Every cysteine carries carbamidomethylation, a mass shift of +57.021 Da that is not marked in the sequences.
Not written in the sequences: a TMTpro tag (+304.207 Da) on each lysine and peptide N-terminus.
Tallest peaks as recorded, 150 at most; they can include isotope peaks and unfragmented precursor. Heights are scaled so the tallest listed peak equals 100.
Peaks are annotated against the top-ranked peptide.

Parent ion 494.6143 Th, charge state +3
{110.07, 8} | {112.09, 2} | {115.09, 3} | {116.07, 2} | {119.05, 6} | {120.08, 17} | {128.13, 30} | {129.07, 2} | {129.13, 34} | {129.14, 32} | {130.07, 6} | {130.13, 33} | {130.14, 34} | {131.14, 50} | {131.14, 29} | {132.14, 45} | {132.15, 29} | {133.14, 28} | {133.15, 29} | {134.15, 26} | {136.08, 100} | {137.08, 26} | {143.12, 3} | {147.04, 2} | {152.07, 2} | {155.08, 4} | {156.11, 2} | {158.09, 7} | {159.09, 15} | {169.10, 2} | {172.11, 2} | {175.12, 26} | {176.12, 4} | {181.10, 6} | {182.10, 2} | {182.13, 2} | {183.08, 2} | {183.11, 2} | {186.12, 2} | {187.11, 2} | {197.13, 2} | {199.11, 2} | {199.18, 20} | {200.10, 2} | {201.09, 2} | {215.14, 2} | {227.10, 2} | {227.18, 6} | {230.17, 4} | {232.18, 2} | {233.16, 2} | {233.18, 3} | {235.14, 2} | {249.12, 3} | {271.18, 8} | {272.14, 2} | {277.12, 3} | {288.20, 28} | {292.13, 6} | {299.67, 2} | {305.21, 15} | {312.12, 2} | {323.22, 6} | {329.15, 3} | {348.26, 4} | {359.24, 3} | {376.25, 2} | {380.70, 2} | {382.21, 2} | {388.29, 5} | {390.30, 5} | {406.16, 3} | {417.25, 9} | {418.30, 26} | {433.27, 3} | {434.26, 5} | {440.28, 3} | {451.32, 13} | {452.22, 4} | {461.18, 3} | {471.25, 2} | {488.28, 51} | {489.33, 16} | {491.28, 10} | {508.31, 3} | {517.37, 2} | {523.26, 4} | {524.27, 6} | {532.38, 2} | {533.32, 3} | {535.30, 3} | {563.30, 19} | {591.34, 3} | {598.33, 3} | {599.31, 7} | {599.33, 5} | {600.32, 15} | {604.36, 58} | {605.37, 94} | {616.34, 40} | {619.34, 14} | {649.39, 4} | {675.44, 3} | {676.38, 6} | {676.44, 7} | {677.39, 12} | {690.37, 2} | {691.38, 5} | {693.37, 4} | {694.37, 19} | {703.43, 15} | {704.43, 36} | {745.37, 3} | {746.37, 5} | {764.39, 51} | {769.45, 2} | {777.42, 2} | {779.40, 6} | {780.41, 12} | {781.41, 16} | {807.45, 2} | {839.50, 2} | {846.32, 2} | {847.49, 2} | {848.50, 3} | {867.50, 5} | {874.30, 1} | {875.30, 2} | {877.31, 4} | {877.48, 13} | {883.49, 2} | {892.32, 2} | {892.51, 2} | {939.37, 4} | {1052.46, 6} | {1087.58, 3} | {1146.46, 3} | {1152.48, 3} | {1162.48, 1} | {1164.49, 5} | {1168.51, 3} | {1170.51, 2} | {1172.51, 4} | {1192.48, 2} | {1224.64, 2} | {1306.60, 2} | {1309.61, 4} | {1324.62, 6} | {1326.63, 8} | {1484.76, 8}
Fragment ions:
y1	175.12
y2	288.20
y3	417.25
y4	488.28
y5	616.34
y6	779.40
b1	418.30
b2	489.33
b3	604.36
b4	703.43
y1-NH3	158.09
y2-NH3	271.18
y4-NH3	471.25
y5-H2O	598.33
y5-NH3	599.31
y5-H2O^2	299.67
a1	390.30
a4	675.44
internal-QAE	329.15
imm(R-NH3)	112.09
imm(Y)	136.08
cleaved tag	305.21
tag reporter	128.13
tag reporter	129.13
tag reporter	129.14
tag reporter	130.13
tag reporter	130.14
tag reporter	131.14
tag reporter	131.14
tag reporter	132.14
tag reporter	132.15
tag reporter	133.14
tag reporter	133.15
tag reporter	134.15
imm(Y) isotope	137.08
y1 isotope	176.12
Likeliest peptide: LADVYQAELR - 99%
Modified residues: only the fixed ones | Chemical formula: C60[13C]7H109N15[15N]2O20 | Monoisotopic mass: 1480.8210 Da | Error: +0.0 ppm | Matched intensity: 56% | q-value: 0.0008 | Species: Rattus norvegicus
Probably mixed in: EELIGIAYNR (3+, m/z 494.61): y3 452.22, y4 523.26, b2 563.30, b3 676.38, y6 693.37

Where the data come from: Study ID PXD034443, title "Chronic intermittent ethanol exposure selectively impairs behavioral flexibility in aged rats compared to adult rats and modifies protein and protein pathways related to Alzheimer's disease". Source species: Rattus norvegicus. The sample: material: hippocampus; time: aged (70 weeks old at start); tmt mix: ethanol gavage and water gavage rats; fraction: 24. Protein cleavage by trypsin. Instrument = Q Exactive HF.